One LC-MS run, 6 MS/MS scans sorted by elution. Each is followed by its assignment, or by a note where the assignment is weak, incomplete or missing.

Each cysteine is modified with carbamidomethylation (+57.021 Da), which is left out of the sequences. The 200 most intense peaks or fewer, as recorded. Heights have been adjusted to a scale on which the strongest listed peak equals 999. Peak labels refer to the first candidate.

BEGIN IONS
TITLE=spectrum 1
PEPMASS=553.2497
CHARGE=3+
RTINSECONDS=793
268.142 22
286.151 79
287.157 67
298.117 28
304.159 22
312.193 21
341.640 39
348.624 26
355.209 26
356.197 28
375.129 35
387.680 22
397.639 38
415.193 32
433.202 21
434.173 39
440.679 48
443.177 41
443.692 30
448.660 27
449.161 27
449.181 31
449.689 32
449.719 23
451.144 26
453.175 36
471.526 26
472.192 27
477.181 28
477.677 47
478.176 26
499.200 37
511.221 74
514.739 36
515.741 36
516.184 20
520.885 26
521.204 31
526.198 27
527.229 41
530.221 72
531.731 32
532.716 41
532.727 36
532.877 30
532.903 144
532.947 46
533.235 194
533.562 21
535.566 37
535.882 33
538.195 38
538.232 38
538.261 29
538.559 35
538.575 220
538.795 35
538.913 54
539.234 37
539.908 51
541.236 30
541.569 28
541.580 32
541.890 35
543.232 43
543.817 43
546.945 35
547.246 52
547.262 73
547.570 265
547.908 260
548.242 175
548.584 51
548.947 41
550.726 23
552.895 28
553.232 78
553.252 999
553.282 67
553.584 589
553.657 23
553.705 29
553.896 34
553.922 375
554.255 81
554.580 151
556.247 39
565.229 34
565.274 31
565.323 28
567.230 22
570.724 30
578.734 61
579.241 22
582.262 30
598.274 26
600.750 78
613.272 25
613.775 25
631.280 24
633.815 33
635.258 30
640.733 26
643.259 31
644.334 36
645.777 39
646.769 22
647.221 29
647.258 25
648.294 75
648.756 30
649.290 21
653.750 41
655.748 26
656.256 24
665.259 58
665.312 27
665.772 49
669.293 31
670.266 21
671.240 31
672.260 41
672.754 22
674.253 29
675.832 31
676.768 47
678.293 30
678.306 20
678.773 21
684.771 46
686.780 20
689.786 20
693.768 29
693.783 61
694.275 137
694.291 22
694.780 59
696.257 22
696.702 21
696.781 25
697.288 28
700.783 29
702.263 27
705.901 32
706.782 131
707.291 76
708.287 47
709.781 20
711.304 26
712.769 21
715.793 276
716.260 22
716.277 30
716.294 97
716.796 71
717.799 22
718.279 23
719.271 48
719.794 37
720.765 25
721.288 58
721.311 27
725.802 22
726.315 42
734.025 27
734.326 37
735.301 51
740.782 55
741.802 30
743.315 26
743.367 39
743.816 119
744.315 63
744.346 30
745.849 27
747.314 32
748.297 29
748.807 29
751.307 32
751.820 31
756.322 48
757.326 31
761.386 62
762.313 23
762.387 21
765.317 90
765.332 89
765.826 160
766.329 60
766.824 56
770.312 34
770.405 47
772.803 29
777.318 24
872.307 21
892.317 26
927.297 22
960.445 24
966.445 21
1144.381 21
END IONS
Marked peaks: {"304.159": "y2+ +ER", "433.202": "y3+ +E", "547.246": "y4+ +N", "648.294": "y5+ +T", "761.386": "y6+ +L", "565.229": "y9++ +NSE[Cation:Ca]", "600.750": "y10++ +A", "665.259": "y11++ +E", "715.793": "y12++ +T", "765.317": "y13++ +V", "449.181": "b8++", "556.247": "b10++ +LT", "613.272": "b11++ +N", "286.151": "y2-H2O+", "415.193": "y3-H2O+", "530.221": "y4-NH3+", "631.280": "y5-NH3+", "743.367": "y6-H2O+", "744.346": "y6-NH3+", "499.200": "y8-H2O++", "706.782": "y12-H2O++", "756.322": "y13-H2O++", "312.193": "b3-NH3+", "440.679": "b8-NH3++", "669.293": "b12-NH3++", "547.570": "prec-NH3+++", "553.252": "prec+++", "547.908": "prec-NH3+++ isotope", "548.242": "prec-NH3+++ 2nd isotope", "553.584": "prec+++ isotope", "613.775": "b11++ isotope", "716.294": "y12++ isotope", "716.796": "y12++ 2nd isotope", "762.387": "y6+ isotope"}
Peptide: KVTEANSELTNEER and a calcium ion in place of two protons (+37.947 Da), position not fixed by the fragments, probability 90%
Neutral mass: 1656.727 Da

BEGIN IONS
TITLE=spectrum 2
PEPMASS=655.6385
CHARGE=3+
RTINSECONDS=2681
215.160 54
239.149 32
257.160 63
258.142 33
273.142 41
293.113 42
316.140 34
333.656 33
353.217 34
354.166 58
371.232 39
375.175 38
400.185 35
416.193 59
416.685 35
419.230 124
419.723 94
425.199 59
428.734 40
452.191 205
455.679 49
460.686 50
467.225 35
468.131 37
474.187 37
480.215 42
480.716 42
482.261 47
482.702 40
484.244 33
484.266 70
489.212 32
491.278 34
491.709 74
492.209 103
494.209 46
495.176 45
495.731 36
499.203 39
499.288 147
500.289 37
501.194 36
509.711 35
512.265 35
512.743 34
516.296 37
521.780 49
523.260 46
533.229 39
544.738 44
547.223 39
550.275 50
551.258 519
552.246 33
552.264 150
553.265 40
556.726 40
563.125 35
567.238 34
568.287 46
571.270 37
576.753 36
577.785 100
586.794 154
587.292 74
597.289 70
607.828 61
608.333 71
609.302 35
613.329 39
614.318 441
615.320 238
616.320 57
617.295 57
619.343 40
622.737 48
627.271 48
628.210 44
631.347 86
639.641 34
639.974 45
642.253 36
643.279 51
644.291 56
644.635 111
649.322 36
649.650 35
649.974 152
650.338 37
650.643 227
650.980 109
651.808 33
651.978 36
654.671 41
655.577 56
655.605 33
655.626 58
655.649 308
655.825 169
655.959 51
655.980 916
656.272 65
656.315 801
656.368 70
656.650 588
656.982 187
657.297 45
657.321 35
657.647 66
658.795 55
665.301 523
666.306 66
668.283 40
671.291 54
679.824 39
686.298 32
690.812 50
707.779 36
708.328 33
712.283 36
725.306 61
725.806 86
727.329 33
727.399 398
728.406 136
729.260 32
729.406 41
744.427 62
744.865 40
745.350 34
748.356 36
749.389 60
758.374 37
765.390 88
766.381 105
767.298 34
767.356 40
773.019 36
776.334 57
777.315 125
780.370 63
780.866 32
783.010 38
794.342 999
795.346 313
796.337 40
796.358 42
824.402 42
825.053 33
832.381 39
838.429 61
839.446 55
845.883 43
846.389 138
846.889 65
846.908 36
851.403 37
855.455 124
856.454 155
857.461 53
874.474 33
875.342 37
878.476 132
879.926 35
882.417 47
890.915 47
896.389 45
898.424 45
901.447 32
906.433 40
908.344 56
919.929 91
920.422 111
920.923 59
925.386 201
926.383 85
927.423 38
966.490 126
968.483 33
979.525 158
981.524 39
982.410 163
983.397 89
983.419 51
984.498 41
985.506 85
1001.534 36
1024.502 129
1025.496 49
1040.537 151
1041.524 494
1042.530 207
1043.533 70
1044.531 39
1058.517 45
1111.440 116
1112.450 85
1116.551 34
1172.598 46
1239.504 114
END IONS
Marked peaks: {"631.347": "y5+", "744.427": "y6+ +I", "1040.537": "y9+ +GE[Dehydrated]Q", "452.191": "b4+", "551.258": "b5+ +V", "665.301": "b6+ +N", "794.342": "b7+ +E", "925.386": "b8+ +M", "982.410": "b9+ +G", "491.709": "b9++", "547.223": "b10++ +E[Dehydrated]", "725.306": "b13++ +QID", "845.883": "b15++ +QL", "257.160": "y2-H2O+", "258.142": "y2-NH3+", "371.232": "y3-NH3+", "499.288": "y4-NH3+", "613.329": "y5-H2O+", "614.318": "y5-NH3+", "727.399": "y6-NH3+", "855.455": "y7-NH3+", "966.490": "y8-NH3+", "512.265": "y9-NH3++", "577.785": "y10-NH3++", "748.356": "y13-H2O++", "776.334": "b7-H2O+", "777.315": "b7-NH3+", "482.702": "b9-H2O++", "658.795": "b12-H2O++", "523.260": "a5+", "649.974": "prec-NH3+++", "655.649": "prec+++", "400.185": "int DAVN", "500.289": "y4-NH3+ isotope", "552.264": "b5+ isotope", "553.265": "b5+ 2nd isotope", "615.320": "y5-NH3+ isotope", "616.320": "y5-NH3+ 2nd isotope", "666.306": "b6+ isotope", "725.806": "b13++ isotope", "728.406": "y6-NH3+ isotope", "729.406": "y6-NH3+ 2nd isotope", "795.346": "b7+ isotope", "926.383": "b8+ isotope", "983.419": "b9+ isotope"}
Peptide: HQDAVNEMGE[Dehydrated]QIDQLQK, probability 90%
Cleavages seen: 11 of 16
Neutral mass: 1963.894 Da
Order not fixed by the main ion series: H1-A4, Q14-L15, Q16-K17

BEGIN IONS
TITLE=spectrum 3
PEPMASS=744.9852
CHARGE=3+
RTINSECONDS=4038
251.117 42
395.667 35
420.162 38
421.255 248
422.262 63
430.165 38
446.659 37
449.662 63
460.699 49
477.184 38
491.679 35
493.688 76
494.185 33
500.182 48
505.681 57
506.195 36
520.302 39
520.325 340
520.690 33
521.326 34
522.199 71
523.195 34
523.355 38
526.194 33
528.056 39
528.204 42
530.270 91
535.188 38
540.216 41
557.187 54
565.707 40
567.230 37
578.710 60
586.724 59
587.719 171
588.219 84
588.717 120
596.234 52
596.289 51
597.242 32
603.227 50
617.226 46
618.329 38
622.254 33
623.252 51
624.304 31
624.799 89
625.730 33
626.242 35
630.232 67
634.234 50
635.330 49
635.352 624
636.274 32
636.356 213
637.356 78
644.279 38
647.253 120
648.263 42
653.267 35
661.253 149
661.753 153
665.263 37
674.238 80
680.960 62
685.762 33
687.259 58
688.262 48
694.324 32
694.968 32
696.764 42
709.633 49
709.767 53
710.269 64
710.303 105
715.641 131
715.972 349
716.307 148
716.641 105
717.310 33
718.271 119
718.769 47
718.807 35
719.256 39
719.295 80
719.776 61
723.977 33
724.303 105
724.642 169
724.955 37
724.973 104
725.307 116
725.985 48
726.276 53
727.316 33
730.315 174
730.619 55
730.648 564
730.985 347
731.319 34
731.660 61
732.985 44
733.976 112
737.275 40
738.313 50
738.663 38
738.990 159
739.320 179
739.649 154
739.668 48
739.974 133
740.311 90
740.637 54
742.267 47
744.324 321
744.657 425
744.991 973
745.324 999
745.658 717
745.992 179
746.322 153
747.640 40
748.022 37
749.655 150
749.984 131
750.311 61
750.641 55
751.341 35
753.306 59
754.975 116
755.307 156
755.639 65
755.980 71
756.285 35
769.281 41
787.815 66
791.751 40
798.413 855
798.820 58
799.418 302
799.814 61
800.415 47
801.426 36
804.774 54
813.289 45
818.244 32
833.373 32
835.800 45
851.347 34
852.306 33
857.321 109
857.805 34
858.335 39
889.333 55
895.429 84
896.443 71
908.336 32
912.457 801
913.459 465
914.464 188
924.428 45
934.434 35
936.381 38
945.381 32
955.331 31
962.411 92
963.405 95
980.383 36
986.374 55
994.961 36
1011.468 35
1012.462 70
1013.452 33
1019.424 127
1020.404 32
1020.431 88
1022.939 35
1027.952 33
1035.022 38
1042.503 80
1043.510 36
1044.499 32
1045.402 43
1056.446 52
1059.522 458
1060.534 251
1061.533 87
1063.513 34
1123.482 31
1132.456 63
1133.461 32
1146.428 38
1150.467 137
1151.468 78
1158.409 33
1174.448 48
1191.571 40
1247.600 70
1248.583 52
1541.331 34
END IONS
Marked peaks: {"421.255": "y3+ +FVR", "520.325": "y4+ +V", "635.352": "y5+ +D", "798.413": "y6+ +Y", "912.457": "y7+ +N", "1059.522": "y8+ +F", "530.270": "y8++", "1247.600": "y10+ +GM", "624.304": "y10++", "851.347": "y14++", "644.279": "y16+++ +TK", "1022.939": "y17++ +N", "857.321": "b8+", "986.374": "b9+ +E", "493.688": "b9++", "522.199": "b10++ +G", "1174.448": "b11+ +M", "587.719": "b11++", "661.253": "b12++ +F", "718.271": "b13++ +N", "799.814": "b14++ +Y", "980.383": "b17++ +DVF", "618.329": "y5-NH3+", "895.429": "y7-NH3+", "1042.503": "y8-NH3+", "420.162": "b8-H2O++", "578.710": "b11-H2O++", "709.767": "b13-NH3++", "1146.428": "a11+", "738.990": "prec-H2O+++", "744.991": "prec+++", "422.262": "y3+ isotope", "521.326": "y4+ isotope", "588.219": "b11++ isotope", "588.717": "b11++ 2nd isotope", "636.356": "y5+ isotope", "637.356": "y5+ 2nd isotope", "661.753": "b12++ isotope", "710.269": "b13-NH3++ isotope", "718.769": "b13++ isotope", "739.320": "prec-H2O+++ isotope", "739.649": "prec-H2O+++ 2nd isotope", "745.324": "prec+++ isotope", "745.658": "prec+++ 2nd isotope", "745.992": "prec+++ 3rd isotope", "799.418": "y6+ isotope", "800.415": "y6+ 2nd isotope", "801.426": "y6+ 3rd isotope", "913.459": "y7+ isotope", "914.464": "y7+ 2nd isotope", "1043.510": "y8-NH3+ isotope", "1060.534": "y8+ isotope", "1061.533": "y8+ 2nd isotope"}
Peptide: STNTKDDAEGMFNYDVFVR plus an aluminium ion in place of three protons (+23.958 Da), site not determined, probability 90%
Neutral mass: 2231.934 Da

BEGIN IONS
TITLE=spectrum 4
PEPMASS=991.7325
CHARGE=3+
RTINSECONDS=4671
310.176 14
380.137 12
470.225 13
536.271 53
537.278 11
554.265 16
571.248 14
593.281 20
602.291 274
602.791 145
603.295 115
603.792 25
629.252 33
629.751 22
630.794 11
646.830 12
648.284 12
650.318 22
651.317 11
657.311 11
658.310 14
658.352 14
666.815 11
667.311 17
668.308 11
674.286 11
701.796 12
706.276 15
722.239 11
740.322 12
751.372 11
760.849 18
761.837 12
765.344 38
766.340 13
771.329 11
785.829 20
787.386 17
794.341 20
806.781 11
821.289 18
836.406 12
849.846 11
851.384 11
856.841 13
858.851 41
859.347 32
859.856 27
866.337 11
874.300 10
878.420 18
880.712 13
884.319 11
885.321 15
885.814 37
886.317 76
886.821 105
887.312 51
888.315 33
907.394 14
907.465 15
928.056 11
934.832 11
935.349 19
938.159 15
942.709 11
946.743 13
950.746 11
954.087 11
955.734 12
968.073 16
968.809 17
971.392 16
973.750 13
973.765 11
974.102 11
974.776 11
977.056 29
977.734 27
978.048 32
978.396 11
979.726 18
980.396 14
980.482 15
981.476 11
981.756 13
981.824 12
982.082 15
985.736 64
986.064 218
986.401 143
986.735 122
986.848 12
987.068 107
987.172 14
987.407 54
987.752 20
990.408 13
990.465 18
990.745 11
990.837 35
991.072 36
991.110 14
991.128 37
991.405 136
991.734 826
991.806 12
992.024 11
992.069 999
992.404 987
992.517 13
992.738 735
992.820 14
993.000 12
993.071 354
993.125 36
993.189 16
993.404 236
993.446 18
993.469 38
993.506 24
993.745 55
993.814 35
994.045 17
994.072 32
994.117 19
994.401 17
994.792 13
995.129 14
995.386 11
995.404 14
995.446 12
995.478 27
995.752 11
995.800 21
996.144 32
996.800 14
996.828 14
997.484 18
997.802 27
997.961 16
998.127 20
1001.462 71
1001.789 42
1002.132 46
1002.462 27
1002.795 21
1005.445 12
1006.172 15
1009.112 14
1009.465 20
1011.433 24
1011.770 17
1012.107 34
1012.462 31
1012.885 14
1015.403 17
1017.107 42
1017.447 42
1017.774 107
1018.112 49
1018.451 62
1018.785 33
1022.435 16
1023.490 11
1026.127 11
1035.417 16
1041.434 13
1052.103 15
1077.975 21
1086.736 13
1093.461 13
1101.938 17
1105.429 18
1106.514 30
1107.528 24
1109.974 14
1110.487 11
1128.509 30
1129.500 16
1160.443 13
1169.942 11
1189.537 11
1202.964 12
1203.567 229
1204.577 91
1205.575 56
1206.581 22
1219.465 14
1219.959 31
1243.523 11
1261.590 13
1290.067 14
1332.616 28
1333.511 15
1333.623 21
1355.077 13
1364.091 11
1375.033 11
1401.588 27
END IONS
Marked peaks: no ion series assigned
Peptide: unassigned
Neutral mass: 2972.176 Da

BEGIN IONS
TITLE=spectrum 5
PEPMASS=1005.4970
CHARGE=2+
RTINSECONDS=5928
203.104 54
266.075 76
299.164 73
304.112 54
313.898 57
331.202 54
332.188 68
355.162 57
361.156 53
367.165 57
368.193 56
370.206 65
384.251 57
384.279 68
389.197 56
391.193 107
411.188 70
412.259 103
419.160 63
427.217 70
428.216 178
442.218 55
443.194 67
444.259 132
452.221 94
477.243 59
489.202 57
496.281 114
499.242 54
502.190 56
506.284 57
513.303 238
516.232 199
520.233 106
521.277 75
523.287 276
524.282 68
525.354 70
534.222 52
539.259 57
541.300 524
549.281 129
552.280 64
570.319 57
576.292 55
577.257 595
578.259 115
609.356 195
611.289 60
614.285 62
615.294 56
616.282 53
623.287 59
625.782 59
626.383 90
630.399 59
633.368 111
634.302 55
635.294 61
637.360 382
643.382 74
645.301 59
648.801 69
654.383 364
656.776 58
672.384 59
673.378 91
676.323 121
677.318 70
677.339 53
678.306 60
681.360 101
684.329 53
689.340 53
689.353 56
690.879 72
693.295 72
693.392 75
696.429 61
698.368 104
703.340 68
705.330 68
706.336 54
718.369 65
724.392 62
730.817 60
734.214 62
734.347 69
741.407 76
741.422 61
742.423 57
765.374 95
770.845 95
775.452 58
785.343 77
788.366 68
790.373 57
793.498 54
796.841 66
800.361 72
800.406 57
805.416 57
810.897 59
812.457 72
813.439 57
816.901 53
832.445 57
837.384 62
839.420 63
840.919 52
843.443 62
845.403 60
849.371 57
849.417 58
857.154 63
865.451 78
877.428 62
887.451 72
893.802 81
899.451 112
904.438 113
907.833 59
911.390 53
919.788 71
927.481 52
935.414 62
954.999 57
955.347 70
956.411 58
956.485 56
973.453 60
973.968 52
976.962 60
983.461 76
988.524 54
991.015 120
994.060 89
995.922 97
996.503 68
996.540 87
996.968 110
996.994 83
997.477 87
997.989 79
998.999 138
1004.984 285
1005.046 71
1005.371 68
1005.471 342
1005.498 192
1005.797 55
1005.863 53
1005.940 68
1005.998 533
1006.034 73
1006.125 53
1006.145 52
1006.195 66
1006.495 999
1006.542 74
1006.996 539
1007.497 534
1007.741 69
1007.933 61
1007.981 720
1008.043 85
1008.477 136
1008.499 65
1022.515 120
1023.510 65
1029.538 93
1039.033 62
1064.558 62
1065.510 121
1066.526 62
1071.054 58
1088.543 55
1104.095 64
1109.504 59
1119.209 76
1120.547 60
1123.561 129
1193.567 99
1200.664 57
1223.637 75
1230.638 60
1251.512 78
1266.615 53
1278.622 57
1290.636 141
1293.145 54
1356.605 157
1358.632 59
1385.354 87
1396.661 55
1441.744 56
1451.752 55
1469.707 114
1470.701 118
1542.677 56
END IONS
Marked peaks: no ion series assigned
Peptide: none found
Neutral mass: 2008.979 Da

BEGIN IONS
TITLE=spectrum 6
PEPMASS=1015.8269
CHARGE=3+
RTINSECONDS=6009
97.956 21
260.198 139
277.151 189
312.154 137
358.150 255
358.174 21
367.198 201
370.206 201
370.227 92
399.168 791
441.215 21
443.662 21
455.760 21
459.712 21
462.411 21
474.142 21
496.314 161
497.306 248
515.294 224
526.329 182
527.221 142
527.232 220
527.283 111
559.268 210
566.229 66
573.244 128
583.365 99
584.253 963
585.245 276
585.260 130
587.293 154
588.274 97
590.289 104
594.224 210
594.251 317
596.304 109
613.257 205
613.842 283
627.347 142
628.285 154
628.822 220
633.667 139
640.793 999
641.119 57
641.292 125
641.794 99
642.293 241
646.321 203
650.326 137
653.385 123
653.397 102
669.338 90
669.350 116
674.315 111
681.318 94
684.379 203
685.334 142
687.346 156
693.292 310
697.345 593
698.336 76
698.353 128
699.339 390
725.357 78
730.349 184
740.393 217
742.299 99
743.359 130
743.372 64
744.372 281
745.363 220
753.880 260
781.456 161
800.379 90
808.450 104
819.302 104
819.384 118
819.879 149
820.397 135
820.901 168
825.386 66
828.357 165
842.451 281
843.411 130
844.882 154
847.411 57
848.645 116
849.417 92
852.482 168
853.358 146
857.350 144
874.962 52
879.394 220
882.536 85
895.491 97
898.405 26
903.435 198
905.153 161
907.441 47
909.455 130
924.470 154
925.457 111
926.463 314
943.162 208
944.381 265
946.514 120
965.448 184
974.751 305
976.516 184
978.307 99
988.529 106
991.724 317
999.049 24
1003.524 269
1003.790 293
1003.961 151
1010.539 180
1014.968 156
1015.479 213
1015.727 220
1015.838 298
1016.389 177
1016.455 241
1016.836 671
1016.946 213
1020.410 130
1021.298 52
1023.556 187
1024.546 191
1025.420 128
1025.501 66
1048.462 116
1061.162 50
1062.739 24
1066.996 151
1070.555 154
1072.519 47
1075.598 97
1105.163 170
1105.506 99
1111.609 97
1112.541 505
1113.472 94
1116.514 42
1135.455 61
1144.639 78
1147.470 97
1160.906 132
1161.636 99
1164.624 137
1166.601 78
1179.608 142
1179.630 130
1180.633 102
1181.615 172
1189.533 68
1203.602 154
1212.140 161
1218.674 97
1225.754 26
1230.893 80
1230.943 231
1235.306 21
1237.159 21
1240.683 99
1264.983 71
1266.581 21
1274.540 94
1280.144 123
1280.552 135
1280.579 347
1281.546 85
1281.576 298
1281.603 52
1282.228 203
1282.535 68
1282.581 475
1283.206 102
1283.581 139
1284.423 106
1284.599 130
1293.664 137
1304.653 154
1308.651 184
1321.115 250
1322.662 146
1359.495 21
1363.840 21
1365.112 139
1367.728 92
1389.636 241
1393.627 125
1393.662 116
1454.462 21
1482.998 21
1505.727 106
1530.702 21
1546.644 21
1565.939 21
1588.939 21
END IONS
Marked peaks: no ion series assigned
Peptide: none found
Neutral mass: 3044.459 Da

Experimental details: Source species: Adineta vaga. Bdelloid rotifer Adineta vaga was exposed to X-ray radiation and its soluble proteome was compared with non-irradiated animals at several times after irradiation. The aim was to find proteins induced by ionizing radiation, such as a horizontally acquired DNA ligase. The sample: material: whole animal soluble protein extract. Protease used: trypsin. Mass spectrometer used: timsTOF Pro.